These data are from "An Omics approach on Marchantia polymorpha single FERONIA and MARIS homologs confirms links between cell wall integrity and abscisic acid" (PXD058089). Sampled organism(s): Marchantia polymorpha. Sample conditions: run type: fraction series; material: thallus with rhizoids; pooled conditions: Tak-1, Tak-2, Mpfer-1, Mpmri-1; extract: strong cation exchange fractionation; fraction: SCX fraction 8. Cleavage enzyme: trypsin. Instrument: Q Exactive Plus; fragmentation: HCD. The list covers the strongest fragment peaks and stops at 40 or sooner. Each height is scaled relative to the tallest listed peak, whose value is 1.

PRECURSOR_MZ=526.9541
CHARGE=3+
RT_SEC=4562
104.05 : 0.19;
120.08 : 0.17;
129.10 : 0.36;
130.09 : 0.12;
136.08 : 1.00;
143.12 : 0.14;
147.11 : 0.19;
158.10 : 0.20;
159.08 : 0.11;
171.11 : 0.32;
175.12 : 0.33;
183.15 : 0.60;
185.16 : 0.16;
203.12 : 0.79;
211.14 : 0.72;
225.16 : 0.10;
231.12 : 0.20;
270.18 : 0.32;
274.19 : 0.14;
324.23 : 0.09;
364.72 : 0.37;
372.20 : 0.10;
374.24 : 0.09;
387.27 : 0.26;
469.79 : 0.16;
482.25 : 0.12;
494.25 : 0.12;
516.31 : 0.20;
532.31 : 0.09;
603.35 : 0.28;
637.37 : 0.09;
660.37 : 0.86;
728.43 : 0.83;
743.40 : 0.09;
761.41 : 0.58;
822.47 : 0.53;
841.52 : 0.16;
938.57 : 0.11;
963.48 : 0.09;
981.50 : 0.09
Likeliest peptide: IGVLGASGYTGSEIVR, 0.99
Elemental formula: C69H115N19O23
Calculated monoisotopic mass: 1577.8413 Da
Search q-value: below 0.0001
Order not fixed by the main ion series: I1-G2, L4-S7, G8-Y9
Marked peaks:
imm Y: 136.08
a2: 143.12
internal AS: 159.08
b2: 171.11
y1: 175.12
b3: 270.18
y2: 274.19
y7-H2O^2: 372.20
y3: 387.27
y9-H2O^2: 482.25
y4: 516.31
y5: 603.35
b8-H2O: 637.37
y6: 660.37
y7-H2O: 743.40
y7: 761.41
y9-H2O: 963.48
y9: 981.50
Likely interfering peptide: IPLPVSLANK, charge 2, m/z 526.33; its peaks: y1 147.11, b2 211.14, b3 324.23, y5 532.31, y7 728.43, y8 841.52, y9 938.57